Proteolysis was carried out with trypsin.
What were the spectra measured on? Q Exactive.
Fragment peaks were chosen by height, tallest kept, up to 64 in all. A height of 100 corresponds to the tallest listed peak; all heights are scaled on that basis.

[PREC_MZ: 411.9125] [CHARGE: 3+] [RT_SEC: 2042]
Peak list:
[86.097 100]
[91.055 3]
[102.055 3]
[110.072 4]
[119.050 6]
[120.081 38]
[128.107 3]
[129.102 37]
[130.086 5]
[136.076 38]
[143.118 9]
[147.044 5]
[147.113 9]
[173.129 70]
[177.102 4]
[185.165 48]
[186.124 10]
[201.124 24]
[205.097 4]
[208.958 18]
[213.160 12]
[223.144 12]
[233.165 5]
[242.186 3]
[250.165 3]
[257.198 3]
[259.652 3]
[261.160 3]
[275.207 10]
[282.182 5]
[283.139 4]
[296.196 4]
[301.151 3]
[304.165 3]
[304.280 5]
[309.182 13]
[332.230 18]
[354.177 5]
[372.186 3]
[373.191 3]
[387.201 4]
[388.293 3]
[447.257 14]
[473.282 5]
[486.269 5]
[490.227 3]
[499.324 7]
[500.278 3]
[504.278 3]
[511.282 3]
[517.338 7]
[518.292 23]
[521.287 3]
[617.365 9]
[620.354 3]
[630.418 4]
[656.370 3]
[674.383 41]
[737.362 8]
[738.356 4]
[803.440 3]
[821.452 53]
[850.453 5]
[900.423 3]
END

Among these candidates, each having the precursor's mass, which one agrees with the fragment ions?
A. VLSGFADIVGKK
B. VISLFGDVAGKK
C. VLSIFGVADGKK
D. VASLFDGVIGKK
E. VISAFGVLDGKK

C, i.e. VLSIFGVADGKK.

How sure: secure
Fragment ions:
86.097,immonium L/I
173.129,internal-LS-CO
821.452,y8
185.165,a2
674.383,y7
120.081,immonium F
129.102,y1-H2O
201.124,internal-LS
518.292,y5
332.230,y3
447.257,y4
309.182,y6^2
213.160,b2
275.207,y2
186.124,internal-GK
617.365,b6
147.113,y1
130.086,y1-NH3
282.182,b3-H2O
233.165,internal-IF-CO
205.097,internal-FG
177.102,internal-FG-CO
803.440,y8-H2O
656.370,y7-H2O
304.165,internal-FGV
301.151,internal-DGK
511.282,y10^2
257.198,y2-H2O
372.186,internal-ADGK
259.652,y5^2
261.160,internal-IF
500.278,y5-H2O
Likely co-fragmented peptide: YGINHVTDLIEIKK, 4+, precursor 411.49. Ions: y3 388.293, y4 517.338, y5 630.418, b8 900.423